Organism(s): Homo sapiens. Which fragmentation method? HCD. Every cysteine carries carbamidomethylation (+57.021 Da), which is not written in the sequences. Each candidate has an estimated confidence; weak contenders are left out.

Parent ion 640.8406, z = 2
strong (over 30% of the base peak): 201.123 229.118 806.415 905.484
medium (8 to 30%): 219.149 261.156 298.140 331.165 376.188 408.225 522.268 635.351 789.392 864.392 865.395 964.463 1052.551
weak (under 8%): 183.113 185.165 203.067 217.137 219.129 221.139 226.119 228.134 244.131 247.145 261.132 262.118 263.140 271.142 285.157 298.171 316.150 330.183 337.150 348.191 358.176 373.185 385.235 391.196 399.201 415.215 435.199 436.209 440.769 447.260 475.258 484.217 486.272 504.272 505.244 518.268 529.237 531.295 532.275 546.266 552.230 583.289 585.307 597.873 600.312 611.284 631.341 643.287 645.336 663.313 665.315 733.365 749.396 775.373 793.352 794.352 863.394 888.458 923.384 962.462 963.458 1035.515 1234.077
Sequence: N[Deamidated]LFVGNLNFNK - near certain, 99%
Modified residues: deamidation on N1
Elemental formula: C59H89N15O17
Monoisotopic mass: 1279.6561 Da
Explained intensity: 68%
Species: Homo sapiens
Neutral mass: 1279.667 Da
Explained peaks:
y7: 806.42
a2: 201.12
y8: 905.48
b2: 229.12
internal-FV-CO: 219.15
y9: 1052.55
b3: 376.19
y4: 522.27
y3: 408.23
y2: 261.16
y5: 635.35
y7-NH3: 789.39
internal-FV: 247.15
y6: 749.40
y8-NH3: 888.46
internal-NF: 262.12
internal-NL: 228.13
a4: 447.26
y4-NH3: 505.24
a3: 348.19
internal-VGN: 271.14
y9-NH3²⁺: 518.27
b5: 532.28
y3-NH3: 391.20
internal-GNL: 285.16
y2-NH3: 244.13
b3-H2O: 358.18
b4: 475.26
internal-GNLN: 399.20